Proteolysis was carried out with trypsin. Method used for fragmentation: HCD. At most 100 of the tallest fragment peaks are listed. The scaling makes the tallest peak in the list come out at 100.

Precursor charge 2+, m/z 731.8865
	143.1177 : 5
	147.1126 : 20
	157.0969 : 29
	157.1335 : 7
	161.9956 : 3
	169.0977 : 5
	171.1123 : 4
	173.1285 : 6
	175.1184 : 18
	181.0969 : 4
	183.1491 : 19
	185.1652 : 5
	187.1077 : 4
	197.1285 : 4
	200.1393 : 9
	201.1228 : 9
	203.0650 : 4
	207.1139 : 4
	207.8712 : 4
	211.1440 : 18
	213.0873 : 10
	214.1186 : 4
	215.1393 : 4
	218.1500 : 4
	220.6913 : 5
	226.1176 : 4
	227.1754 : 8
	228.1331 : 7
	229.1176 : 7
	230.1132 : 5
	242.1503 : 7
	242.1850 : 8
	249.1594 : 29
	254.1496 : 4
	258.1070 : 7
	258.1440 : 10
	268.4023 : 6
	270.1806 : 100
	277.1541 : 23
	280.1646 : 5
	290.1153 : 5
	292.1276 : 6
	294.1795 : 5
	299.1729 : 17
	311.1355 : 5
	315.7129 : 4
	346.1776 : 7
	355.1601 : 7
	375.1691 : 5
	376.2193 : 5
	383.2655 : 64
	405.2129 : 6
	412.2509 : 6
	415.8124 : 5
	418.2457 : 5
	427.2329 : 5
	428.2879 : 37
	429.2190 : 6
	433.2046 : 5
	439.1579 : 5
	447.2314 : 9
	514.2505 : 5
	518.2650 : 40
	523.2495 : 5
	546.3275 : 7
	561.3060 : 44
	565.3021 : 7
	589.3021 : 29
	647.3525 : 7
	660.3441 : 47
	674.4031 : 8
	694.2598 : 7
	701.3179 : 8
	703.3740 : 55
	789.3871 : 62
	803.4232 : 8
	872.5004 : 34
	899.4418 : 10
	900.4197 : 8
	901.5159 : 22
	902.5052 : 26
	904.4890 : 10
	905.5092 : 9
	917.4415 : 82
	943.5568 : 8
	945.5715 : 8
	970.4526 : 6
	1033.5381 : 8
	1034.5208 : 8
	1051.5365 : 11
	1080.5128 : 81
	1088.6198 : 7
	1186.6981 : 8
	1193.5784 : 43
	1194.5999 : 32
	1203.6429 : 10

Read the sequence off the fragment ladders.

The precursor sits at m/z 731.8865 with charge 2+, so the neutral mass is 1461.758 Da.

y series, C-terminal residue first, counted from water plus a proton (19.018):
y1 175.1184: +156.1006 = R
y3 346.1776: +171.0592 = possibly G + N (order not shown)
y4 447.2314: +101.0538 = T
y5 518.2650: +71.0336 = A
y6 589.3021: +71.0371 = A
y7 660.3441: +71.0420 = A
y8 789.3871: +129.0430 = E
y9 917.4415: +128.0544 = Q
y10 1080.5128: +163.0713 = Y
y11 1193.5784: +113.0656 = L/I
Remaining mass between the last y ion and MH+: 269.19 = possibly L/I + R (order not shown)

Here is the b series, read from the N-terminus and starting from a proton (1.007):
b? 157.0969: +156.0896 = possibly R, or G + V (order not shown)
b? 270.1806: +113.0837 = L/I
b? 383.2655: +113.0849 = L/I
b? 546.3275: +163.0620 = Y
b? 803.4232: +257.0957 = possibly C(+57.02) + P, or E + Q (order not shown)

The steps fix {156.0896}LLYQEAAAT{171.0592}R, where a mass stands for residues that they leave open. I and L are not distinguished.

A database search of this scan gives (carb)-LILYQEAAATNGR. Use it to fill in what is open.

Gap 156.0896 -> (carb)-L (156.090)
Gap 171.0592 -> NG (171.064)
Peptide mass: 1461.758 Da (calculated).

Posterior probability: 99%
What each peak is:
- 270.1806: b2
- 917.4415: y9
- 1080.5128: y10
- 383.2655: b3
- 789.3871: y8
- 660.3441: y7
- 1193.5784: y11
- 518.2650: y5
- 249.1594: int. LY-CO
- 157.0969: b1
- 589.3021: y6
- 277.1541: int. LY
- 175.1184: y1
- 899.4418: y9-H2O
- 447.2314: y4
- 803.4232: b6
- 900.4197: y9-NH3
- 227.1754: int. IL
- 242.1850: a2
- 346.1776: y3
- 546.3275: b4
- 258.1070: int. QE
- 405.2129: int. LYQ
- 292.1276: int. YQ
- 429.2190: y4-H2O
- 230.1132: int. QE-CO
- 214.1186: int. AAA